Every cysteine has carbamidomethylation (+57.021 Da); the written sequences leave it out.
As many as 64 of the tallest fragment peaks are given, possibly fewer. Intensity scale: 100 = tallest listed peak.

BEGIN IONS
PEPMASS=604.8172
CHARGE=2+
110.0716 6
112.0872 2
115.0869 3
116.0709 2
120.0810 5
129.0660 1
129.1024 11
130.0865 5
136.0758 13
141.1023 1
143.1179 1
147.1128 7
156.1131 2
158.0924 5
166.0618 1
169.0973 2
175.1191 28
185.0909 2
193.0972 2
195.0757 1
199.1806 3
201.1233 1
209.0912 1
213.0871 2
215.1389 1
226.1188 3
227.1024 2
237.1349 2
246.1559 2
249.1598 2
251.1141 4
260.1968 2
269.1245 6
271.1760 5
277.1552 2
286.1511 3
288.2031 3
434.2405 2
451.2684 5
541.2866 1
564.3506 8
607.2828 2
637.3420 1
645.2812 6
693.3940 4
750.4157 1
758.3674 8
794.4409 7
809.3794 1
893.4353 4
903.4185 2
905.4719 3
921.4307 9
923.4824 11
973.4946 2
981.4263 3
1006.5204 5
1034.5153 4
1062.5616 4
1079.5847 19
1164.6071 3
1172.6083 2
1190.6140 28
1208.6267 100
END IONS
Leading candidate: ERETELYLR
Assignment confidence: firm, 99%
Alternatives: -
PTMs: none; Elemental formula: C52H85N15O18; Precursor error: +0.1 ppm; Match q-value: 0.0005; Observed mass: 1207.620 Da; Residues the ladder does not order: none
Peak annotations: p 1208.63, y1 175.12, y8 1079.58, imm(Y) 136.08, y7 923.48, b7 921.43, b6 758.37, y4 564.35, y6 794.44, b2-NH3 269.12, b5 645.28, a8 1006.52, y1-NH3 158.09, y2-NH3 271.18, y3 451.27, b8 1034.52, y8-NH3 1062.56, y5 693.39, a7 893.44, b2 286.15, y7-H2O 905.47, y2 288.20, imm(R-NH3) 112.09, y3-NH3 434.24, b7-H2O 903.42

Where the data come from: The study's record names Spodoptera frugiperda and Trichoplusia ni. Conditions of this sample: strain: Sf21; material: cells; extract: tryptic peptides, high pH reversed-phase prefractionated; method: MaxQuant Andromeda peak list, HCD FTMS. Cleavage enzyme: trypsin. Fragments with a clear isotope pattern were recalculated as singly charged ions.